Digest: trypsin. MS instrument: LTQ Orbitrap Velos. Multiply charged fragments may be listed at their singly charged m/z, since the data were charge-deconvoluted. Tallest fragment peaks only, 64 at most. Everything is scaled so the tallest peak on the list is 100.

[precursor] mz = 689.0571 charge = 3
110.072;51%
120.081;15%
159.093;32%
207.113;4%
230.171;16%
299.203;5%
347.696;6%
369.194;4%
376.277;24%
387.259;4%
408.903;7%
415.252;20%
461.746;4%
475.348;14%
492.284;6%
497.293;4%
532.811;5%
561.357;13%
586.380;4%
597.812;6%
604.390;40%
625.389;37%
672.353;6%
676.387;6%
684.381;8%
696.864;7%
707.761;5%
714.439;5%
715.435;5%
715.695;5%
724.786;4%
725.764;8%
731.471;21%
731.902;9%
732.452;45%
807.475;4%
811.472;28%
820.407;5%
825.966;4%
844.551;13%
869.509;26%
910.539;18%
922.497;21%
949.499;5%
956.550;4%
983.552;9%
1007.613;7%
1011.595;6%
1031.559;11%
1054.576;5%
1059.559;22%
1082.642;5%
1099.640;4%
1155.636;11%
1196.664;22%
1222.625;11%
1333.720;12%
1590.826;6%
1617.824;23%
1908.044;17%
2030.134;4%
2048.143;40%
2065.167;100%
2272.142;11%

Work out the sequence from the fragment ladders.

Precursor m/z 689.0571 at 3+ works out to 2064.149 Da neutral mass.

We read the y series from the C-terminus, starting from water plus a proton (19.018):
y1 376.277: +357.259 = K(+229.16)
y2 475.348: +99.071 = V
y3 604.390: +129.042 = E
y4 732.452: +128.062 = Q
y5 869.509: +137.057 = H
y6 983.552: +114.043 = N
y8 1155.636: +172.084 = a gap that may be A + T (this step gives no order)
How far from the last y ion to MH+? 909.52 = a gap (residues unknown)

The b series is read from the N-terminus and starts from a proton (1.007):
b2 415.252: +414.245 = a gap that may be A + N, or G + Q, after taking off the terminal +229.16 (this step gives no order)
b4 625.389: +210.137 = a gap that may be L/I + P (this step gives no order)
b5 811.472: +186.083 = W
b6 910.539: +99.067 = V
b7 1011.595: +101.056 = T
b9 1196.664: +185.069 = a gap that may be A + N, or G + Q (this step gives no order)
b10 1333.720: +137.056 = H
b12 1590.826: +257.106 = a gap that may be A + W, or E + Q (this step gives no order)
Gap from the last b ion to MH+ - H2O: 456.32 = a gap that may be K(+229.16) + V (this step gives no order)

Joining the ladders at b 1011.595 and y 983.552: 71.02 = A

From these steps alone: <gap 414.245><gap 210.137>WVTANHQEVK[TMT6plex].

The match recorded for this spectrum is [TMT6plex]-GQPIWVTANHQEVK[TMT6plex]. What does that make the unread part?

The gap of 414.245 is [TMT6plex]-GQ, calculated 414.243.
The gap of 210.137 is PI, calculated 210.137.
Calculated mass 2064.152 Da; observed 2064.149 Da.

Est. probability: 0.99
Annotation:
y1: 376.28
y2: 475.35
y3: 604.39
y4: 732.45
y5: 869.51
y6: 983.55
y6^2: 492.28
y8: 1155.64
y12^2: 825.97
b2: 415.25
b4: 625.39
b5: 811.47
b6: 910.54
b7: 1011.60
b9: 1196.66
b10: 1333.72
b12: 1590.83
y3-18: 586.38
y4-18: 714.44
a2: 387.26
precursor: 2065.17
Imm-H: 110.07
Imm-W: 159.09
whole tag: 230.17